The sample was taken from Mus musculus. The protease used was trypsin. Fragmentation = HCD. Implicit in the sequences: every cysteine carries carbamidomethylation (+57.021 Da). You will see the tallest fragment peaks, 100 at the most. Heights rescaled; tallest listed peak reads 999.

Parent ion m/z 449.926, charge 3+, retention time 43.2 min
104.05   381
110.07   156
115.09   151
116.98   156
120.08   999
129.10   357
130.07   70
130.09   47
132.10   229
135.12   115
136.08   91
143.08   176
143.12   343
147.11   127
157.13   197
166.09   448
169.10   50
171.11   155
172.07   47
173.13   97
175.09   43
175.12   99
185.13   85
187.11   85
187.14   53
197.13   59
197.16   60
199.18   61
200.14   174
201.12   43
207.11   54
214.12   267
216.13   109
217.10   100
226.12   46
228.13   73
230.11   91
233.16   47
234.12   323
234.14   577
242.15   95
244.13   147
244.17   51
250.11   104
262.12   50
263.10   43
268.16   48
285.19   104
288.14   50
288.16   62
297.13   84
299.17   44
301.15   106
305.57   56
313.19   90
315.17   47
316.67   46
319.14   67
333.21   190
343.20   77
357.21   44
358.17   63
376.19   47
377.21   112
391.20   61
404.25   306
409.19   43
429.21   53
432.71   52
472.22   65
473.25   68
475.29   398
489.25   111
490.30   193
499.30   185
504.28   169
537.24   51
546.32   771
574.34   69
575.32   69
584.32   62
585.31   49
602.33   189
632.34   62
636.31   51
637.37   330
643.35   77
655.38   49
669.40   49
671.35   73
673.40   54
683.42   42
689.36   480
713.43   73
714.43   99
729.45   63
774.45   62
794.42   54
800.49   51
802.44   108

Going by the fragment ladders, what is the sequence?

Precursor m/z = 449.926, charge = 3+, neutral mass = 1346.756 Da.

Beginning at water plus a proton (19.018), read the y ions from the C-terminus:
y1 147.11: +128.09 = K
y2 234.14: +87.03 = S
y3 333.21: +99.07 = V
y4 404.25: +71.04 = A
y5 475.29: +71.04 = A
y6 546.32: +71.03 = A
Going from the last y ion to the whole peptide (MH+): 801.44 = a gap of unknown composition

Series: b; read from: N-terminus; start: a proton (1.007):
b2 244.13: +243.12 = a gap that fits D + K, or R + S (order open)
b3 391.20: +147.07 = F
b4 504.28: +113.08 = L/I
b5 575.32: +71.04 = A
b6 632.34: +57.02 = G
b7 689.36: +57.02 = G
b8 802.44: +113.08 = L/I

The steps fix [243.12]FLAGGLAAAVSK, where a mass stands for residues that they leave open. Any L could be I.

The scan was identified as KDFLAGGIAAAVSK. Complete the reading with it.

KD accounts for the 243.12 gap (calc. 243.122).
Calculated mass 1346.756 Da; observed 1346.756 Da.

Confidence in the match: almost certain
Peaks accounted for: 120.08 imm(F) | 129.10 y1-18 | 130.09 y1-17 | 147.11 y1 | 214.12 internal AAA | 216.13 a2 | 226.12 b2-18 | 228.13 internal GGI | 234.14 y2 | 242.15 internal LAG | 244.13 b2 | 288.16 b5(2+) | 299.17 internal LAGG | 313.19 internal GIAA | 316.67 b6(2+) | 333.21 y3 | 376.19 internal DFL | 391.20 b3 | 404.25 y4 | 475.29 y5 | 504.28 b4 | 546.32 y6 | 575.32 b5 | 632.34 b6 | 671.35 b7-18 | 689.36 b7 | 774.45 a8 | 802.44 b8